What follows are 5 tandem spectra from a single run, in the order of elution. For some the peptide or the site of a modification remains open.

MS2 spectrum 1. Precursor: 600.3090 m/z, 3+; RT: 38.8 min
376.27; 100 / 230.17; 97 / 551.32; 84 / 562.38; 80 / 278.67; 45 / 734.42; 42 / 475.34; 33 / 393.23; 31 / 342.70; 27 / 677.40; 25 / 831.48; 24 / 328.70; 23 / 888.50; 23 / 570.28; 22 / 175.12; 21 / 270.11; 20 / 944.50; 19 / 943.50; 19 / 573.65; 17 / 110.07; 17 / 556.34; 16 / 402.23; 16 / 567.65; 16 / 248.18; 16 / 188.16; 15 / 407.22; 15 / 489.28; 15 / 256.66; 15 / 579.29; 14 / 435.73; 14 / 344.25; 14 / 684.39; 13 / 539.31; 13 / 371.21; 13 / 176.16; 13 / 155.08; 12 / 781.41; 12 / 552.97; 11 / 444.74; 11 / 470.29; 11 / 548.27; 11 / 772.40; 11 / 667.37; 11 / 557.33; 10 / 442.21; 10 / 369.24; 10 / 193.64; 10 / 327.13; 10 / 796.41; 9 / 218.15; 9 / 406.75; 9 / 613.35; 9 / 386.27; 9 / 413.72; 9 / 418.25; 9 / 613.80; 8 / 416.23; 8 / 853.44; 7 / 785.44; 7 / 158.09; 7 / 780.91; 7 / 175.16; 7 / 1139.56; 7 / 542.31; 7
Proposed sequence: (+229.16)-RTS(+79.97)QEGPGDSVK(+229.16) 0.95
Mods: a TMT 6/10/11-plex tag on the N-terminus, phosphorylation on S3 and a TMT 6/10/11-plex tag on K12; Calculated mass: 1797.9028 Da; Mass error: +1.3 ppm; Share of listed intensity explained: 53%; Protein: Kinesin light chain 4 (KLC4, Q9NSK0); Position in protein: 517-528
Peak identities:
376.27; 100 "y_1" / 230.17; 97 "tag ion" / 551.32; 84 "?" / 562.38; 80 "y_3" / 278.67; 45 "b_3-H3PO4^2" / 734.42; 42 "y_5" / 475.34; 33 "y_2" / 393.23; 31 "?" / 342.70; 27 "b_4-H3PO4^2" / 677.40; 25 "y_4" / 831.48; 24 "y_6" / 328.70; 23 "?" / 888.50; 23 "y_7" / 570.28; 22 "b_9-H3PO4^2" / 175.12; 21 "?" / 270.11; 20 "PGD internal" / 944.50; 19 "?" / 943.50; 19 "?" / 573.65; 17 "?" / 110.07; 17 "?" / 556.34; 16 "b_3-H3PO4" / 402.23; 16 "?" / 567.65; 16 "prec-H3PO4^3" / 248.18; 16 "?" / 188.16; 15 "?" / 407.22; 15 "b_5-H3PO4^2" / 489.28; 15 "?" / 256.66; 15 "?" / 579.29; 14 "?" / 435.73; 14 "b_6-H3PO4^2" / 344.25; 14 "?" / 684.39; 13 "?" / 539.31; 13 "?" / 371.21; 13 "?" / 176.16; 13 "?" / 155.08; 12 "GP internal" / 781.41; 12 "?" / 552.97; 11 "?" / 444.74; 11 "?" / 470.29; 11 "b_2-NH3" / 548.27; 11 "?" / 772.40; 11 "?" / 667.37; 11 "?" / 557.33; 10 "?" / 442.21; 10 "?" / 369.24; 10 "?" / 193.64; 10 "b_1^2" / 327.13; 10 "GPGD internal" / 796.41; 9 "?" / 218.15; 9 "?" / 406.75; 9 "?" / 613.35; 9 "?" / 386.27; 9 "b_1" / 413.72; 9 "?" / 418.25; 9 "?" / 613.80; 8 "b_10-H3PO4^2" / 416.23; 8 "?" / 853.44; 7 "?" / 785.44; 7 "?" / 158.09; 7 "?" / 780.91; 7 "?" / 175.16; 7 "?" / 1139.56; 7 "b_9-H3PO4" / 542.31; 7 "?"

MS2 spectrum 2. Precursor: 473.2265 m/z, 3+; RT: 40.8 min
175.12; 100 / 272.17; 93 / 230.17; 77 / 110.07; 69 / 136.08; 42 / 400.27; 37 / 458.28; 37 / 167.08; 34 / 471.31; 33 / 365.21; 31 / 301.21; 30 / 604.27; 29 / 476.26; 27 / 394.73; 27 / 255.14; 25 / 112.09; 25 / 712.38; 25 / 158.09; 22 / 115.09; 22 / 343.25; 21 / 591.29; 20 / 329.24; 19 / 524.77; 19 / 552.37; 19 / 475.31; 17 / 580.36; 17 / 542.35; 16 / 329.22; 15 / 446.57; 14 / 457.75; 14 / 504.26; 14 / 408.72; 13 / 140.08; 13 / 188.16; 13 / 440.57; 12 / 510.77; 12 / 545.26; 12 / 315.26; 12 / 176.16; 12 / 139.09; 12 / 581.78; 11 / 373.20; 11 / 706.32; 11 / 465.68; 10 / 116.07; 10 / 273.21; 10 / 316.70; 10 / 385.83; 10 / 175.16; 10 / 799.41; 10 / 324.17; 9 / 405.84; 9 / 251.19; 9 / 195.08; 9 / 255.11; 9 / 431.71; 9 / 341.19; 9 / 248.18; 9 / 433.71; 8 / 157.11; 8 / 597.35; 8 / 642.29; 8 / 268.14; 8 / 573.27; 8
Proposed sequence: (+229.16)-IDRDSYS(+79.97)PR 0.99
Mods: a TMT 6/10/11-plex tag on the N-terminus and phosphorylation on S7; Calculated mass: 1416.6601 Da; Mass error: -1.7 ppm; Share of listed intensity explained: 49%; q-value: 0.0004; Protein: Protein SCAF11 (SCAF11, Q99590); Position in protein: 957-965
Peak identities:
175.12; 100 "y_1" / 272.17; 93 "y_2" / 230.17; 77 "tag ion" / 110.07; 69 "?" / 136.08; 42 "immonium Y" / 400.27; 37 "?" / 458.28; 37 "b_2" / 167.08; 34 "?" / 471.31; 33 "?" / 365.21; 31 "b_4^2" / 301.21; 30 "?" / 604.27; 29 "?" / 476.26; 27 "?" / 394.73; 27 "?" / 255.14; 25 "y_2-NH3" / 112.09; 25 "immonium R-NH3" / 712.38; 25 "b_4-NH3" / 158.09; 22 "y_1-NH3" / 115.09; 22 "?" / 343.25; 21 "b_1" / 591.29; 20 "y_5-H3PO4" / 329.24; 19 "?" / 524.77; 19 "b_7-H3PO4^2" / 552.37; 19 "?" / 475.31; 17 "?" / 580.36; 17 "?" / 542.35; 16 "?" / 329.22; 15 "?" / 446.57; 14 "?" / 457.75; 14 "?" / 504.26; 14 "y_4-H3PO4" / 408.72; 13 "b_5^2" / 140.08; 13 "?" / 188.16; 13 "?" / 440.57; 12 "prec-H3PO4^3" / 510.77; 12 "?" / 545.26; 12 "?" / 315.26; 12 "a_1" / 176.16; 12 "?" / 139.09; 12 "?" / 581.78; 11 "?" / 373.20; 11 "?" / 706.32; 11 "y_6-H3PO4" / 465.68; 10 "?" / 116.07; 10 "?" / 273.21; 10 "?" / 316.70; 10 "?" / 385.83; 10 "?" / 175.16; 10 "?" / 799.41; 10 "b_5-NH3" / 324.17; 9 "?" / 405.84; 9 "?" / 251.19; 9 "?" / 195.08; 9 "?" / 255.11; 9 "?" / 431.71; 9 "y_7-H3PO4^2" / 341.19; 9 "y_3-H3PO4" / 248.18; 9 "?" / 433.71; 8 "?" / 157.11; 8 "y_1-H2O" / 597.35; 8 "b_3-NH3" / 642.29; 8 "?" / 268.14; 8 "?" / 573.27; 8 "?"

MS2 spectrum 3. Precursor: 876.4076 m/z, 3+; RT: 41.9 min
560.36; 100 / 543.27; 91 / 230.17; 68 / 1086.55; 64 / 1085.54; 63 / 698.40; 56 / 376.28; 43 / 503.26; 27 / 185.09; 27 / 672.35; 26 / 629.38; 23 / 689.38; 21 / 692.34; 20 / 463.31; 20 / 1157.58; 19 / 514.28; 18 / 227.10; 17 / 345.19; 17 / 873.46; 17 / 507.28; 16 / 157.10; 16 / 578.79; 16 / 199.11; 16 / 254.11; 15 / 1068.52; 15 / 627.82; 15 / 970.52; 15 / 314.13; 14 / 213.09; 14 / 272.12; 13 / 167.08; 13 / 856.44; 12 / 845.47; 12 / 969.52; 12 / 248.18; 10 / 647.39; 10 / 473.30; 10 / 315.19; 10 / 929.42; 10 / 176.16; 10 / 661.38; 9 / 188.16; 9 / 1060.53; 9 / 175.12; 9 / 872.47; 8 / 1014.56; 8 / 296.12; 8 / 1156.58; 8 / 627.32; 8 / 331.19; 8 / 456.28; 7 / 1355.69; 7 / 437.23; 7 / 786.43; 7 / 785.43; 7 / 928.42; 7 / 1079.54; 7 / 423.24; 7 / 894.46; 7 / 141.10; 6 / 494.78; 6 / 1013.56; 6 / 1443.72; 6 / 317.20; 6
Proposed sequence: (+229.16)-SRSEPSPDAPES(+79.97)PSSC(+57.02)SPSK(+229.16) 0.55 / (+229.16)-SRSEPSPDAPESPS(+79.97)SC(+57.02)SPSK(+229.16) 0.35 / (+229.16)-SRSEPSPDAPESPSSC(+57.02)S(+79.97)PSK(+229.16) 0.05
The peaks do not settle the modification site.
Protein: NHS-like protein 1 (NHSL1, Q5SYE7); Position in protein: 1456-1475
Peak identities (best match):
560.36; 100 "y_3" / 543.27; 91 "b_8^2" / 230.17; 68 "tag ion" / 1086.55; 64 "b_8 iso1" / 1085.54; 63 "b_8" / 698.40; 56 "?" / 376.28; 43 "y_1" / 503.26; 27 "?" / 185.09; 27 "PS internal" / 672.35; 26 "b_4-NH3" / 629.38; 23 "y_4-H2O" / 689.38; 21 "b_4" / 692.34; 20 "?" / 463.31; 20 "y_2" / 1157.58; 19 "?" / 514.28; 18 "?" / 227.10; 17 "EP internal" / 345.19; 17 "b_4^2" / 873.46; 17 "b_6" / 507.28; 16 "?" / 157.10; 16 "PS-CO internal" / 578.79; 16 "b_9^2" / 199.11; 16 "EP-CO internal" / 254.11; 15 "PSS-H2O internal" / 1068.52; 15 "b_8-NH3" / 627.82; 15 "?" / 970.52; 15 "b_7" / 314.13; 14 "SEP internal" / 213.09; 14 "PD internal" / 272.12; 13 "PSS internal" / 167.08; 13 "PS-H2O internal" / 856.44; 12 "b_6-NH3" / 845.47; 12 "a_6" / 969.52; 12 "?" / 248.18; 10 "?" / 647.39; 10 "y_4" / 473.30; 10 "b_2" / 315.19; 10 "y_4-H2O^2" / 929.42; 10 "?" / 176.16; 10 "?" / 661.38; 9 "a_4" / 188.16; 9 "?" / 1060.53; 9 "y_8-H2O" / 175.12; 9 "?" / 872.47; 8 "?" / 1014.56; 8 "?" / 296.12; 8 "SEP-H2O internal" / 1156.58; 8 "b_9" / 627.32; 8 "b_10^2" / 331.19; 8 "?" / 456.28; 7 "b_2-NH3" / 1355.69; 7 "?" / 437.23; 7 "b_6^2" / 786.43; 7 "b_5" / 785.43; 7 "?" / 928.42; 7 "?" / 1079.54; 7 "?" / 423.24; 7 "?" / 894.46; 7 "y_6" / 141.10; 6 "?" / 494.78; 6 "?" / 1013.56; 6 "?" / 1443.72; 6 "?" / 317.20; 6 "b_1"

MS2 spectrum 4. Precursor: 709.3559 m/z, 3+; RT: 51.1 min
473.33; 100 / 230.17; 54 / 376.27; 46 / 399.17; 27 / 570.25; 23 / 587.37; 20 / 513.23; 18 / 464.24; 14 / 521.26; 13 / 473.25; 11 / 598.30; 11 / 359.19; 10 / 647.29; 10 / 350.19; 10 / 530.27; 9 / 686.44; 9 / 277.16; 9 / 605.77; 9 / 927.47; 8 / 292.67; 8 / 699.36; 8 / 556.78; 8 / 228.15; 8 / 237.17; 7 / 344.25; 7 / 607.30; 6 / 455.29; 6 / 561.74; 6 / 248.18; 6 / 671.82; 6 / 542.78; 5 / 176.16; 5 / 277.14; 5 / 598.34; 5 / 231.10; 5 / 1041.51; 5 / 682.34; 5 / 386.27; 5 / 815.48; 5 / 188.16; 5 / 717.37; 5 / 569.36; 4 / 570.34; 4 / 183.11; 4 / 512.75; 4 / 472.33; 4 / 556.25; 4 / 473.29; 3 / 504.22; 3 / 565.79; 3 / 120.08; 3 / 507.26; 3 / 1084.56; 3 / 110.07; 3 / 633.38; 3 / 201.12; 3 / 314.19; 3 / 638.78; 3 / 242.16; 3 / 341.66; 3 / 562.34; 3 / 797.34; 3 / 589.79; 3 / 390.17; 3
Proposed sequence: (+229.16)-RS(+79.97)EDLDNATEVNPK(+229.16) 0.99
Mods: a TMT 6/10/11-plex tag on the N-terminus, phosphorylation on S2 and a TMT 6/10/11-plex tag on K14; Calculated mass: 2125.0458 Da; Mass error: +0.0 ppm; Share of listed intensity explained: 76%; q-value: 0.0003; Protein: Sciellin (SCEL, O95171); Position in protein: 346-359
Peak identities:
473.33; 100 "y_2" / 230.17; 54 "tag ion" / 376.27; 46 "y_1" / 399.17; 27 "b_4^2" / 570.25; 23 "b_7^2" / 587.37; 20 "y_3" / 513.23; 18 "b_6^2" / 464.24; 14 "b_6-H3PO4^2" / 521.26; 13 "b_7-H3PO4^2" / 473.25; 11 "?" / 598.30; 11 "?" / 359.19; 10 "?" / 647.29; 10 "b_9-H2O^2" / 350.19; 10 "b_4-H3PO4^2" / 530.27; 9 "?" / 686.44; 9 "y_4" / 277.16; 9 "?" / 605.77; 9 "b_8^2" / 927.47; 8 "b_6-H3PO4" / 292.67; 8 "b_3-H3PO4^2" / 699.36; 8 "b_4-H3PO4" / 556.78; 8 "b_8-H3PO4^2" / 228.15; 8 "b_2-H3PO4^2" / 237.17; 7 "y_2^2" / 344.25; 7 "?" / 607.30; 6 "b_9-H3PO4^2" / 455.29; 6 "b_2-H3PO4" / 561.74; 6 "b_7-NH3^2" / 248.18; 6 "?" / 671.82; 6 "b_10-H3PO4^2" / 542.78; 5 "?" / 176.16; 5 "?" / 277.14; 5 "b_2^2" / 598.34; 5 "?" / 231.10; 5 "TE internal" / 1041.51; 5 "b_7-H3PO4" / 682.34; 5 "?" / 386.27; 5 "b_1" / 815.48; 5 "y_5" / 188.16; 5 "?" / 717.37; 5 "?" / 569.36; 4 "y_3-H2O" / 570.34; 4 "y_3-NH3" / 183.11; 4 "?" / 512.75; 4 "?" / 472.33; 4 "?" / 556.25; 4 "?" / 473.29; 3 "?" / 504.22; 3 "b_6-H2O^2" / 565.79; 3 "?" / 120.08; 3 "?" / 507.26; 3 "?" / 1084.56; 3 "?" / 110.07; 3 "?" / 633.38; 3 "?" / 201.12; 3 "?" / 314.19; 3 "?" / 638.78; 3 "?" / 242.16; 3 "?" / 341.66; 3 "b_3^2" / 562.34; 3 "?" / 797.34; 3 "b_4" / 589.79; 3 "?" / 390.17; 3 "b_4-H2O^2"

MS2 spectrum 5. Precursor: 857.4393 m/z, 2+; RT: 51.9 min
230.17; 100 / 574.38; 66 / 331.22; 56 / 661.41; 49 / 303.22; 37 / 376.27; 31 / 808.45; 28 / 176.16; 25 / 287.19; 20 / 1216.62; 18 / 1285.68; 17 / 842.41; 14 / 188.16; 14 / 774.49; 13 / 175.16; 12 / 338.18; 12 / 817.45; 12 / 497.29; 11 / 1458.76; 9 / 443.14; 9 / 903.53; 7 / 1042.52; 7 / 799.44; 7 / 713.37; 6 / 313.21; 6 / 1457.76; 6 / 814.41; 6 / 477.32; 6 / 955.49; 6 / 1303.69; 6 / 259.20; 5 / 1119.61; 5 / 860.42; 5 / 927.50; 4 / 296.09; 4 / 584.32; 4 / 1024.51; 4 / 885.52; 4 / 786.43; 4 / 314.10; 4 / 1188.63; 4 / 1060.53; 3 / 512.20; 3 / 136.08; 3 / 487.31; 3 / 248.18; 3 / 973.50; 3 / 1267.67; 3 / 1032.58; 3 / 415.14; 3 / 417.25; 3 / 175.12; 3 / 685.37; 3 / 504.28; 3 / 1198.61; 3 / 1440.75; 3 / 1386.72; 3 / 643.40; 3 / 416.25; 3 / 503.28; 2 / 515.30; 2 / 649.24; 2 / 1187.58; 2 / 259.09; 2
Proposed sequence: (+229.16)-TPS(+79.97)SEEISPTK(+229.16) 0.55 / (+229.16)-TPSS(+79.97)EEISPTK(+229.16) 0.40
The peaks do not settle the modification site.
Protein: RalA-binding protein 1 (RALBP1, Q15311); Position in protein: 27-37
Peak identities (best match):
230.17; 100 "tag ion" / 574.38; 66 "y_3" / 331.22; 56 "b_1" / 661.41; 49 "y_4" / 303.22; 37 "a_1" / 376.27; 31 "y_1" / 808.45; 28 "prec-H3PO4^2" / 176.16; 25 "?" / 287.19; 20 "?" / 1216.62; 18 "?" / 1285.68; 17 "y_10-H3PO4" / 842.41; 14 "b_6-H3PO4" / 188.16; 14 "?" / 774.49; 13 "y_5" / 175.16; 12 "?" / 338.18; 12 "?" / 817.45; 12 "?" / 497.29; 11 "b_3-H3PO4" / 1458.76; 9 "?" / 443.14; 9 "?" / 903.53; 7 "y_6" / 1042.52; 7 "b_8-H3PO4" / 799.44; 7 "?" / 713.37; 6 "b_5-H3PO4" / 313.21; 6 "?" / 1457.76; 6 "?" / 814.41; 6 "?" / 477.32; 6 "y_2" / 955.49; 6 "b_7-H3PO4" / 1303.69; 6 "?" / 259.20; 5 "?" / 1119.61; 5 "y_8" / 860.42; 5 "?" / 927.50; 4 "?" / 296.09; 4 "?" / 584.32; 4 "b_4-H3PO4" / 1024.51; 4 "?" / 885.52; 4 "y_6-H2O" / 786.43; 4 "?" / 314.10; 4 "?" / 1188.63; 4 "y_9-H3PO4" / 1060.53; 3 "?" / 512.20; 3 "?" / 136.08; 3 "?" / 487.31; 3 "?" / 248.18; 3 "?" / 973.50; 3 "?" / 1267.67; 3 "?" / 1032.58; 3 "y_7" / 415.14; 3 "?" / 417.25; 3 "?" / 175.12; 3 "?" / 685.37; 3 "?" / 504.28; 3 "?" / 1198.61; 3 "?" / 1440.75; 3 "?" / 1386.72; 3 "?" / 643.40; 3 "y_4-H2O" / 416.25; 3 "?" / 503.28; 2 "?" / 515.30; 2 "?" / 649.24; 2 "?" / 1187.58; 2 "?" / 259.09; 2 "EE internal"

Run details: Sample origin: Homo sapiens. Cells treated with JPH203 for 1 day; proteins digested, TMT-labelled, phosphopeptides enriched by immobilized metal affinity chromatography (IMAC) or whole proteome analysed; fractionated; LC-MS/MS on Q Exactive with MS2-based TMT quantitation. The proteins were cleaved with trypsin. The data come from Q Exactive.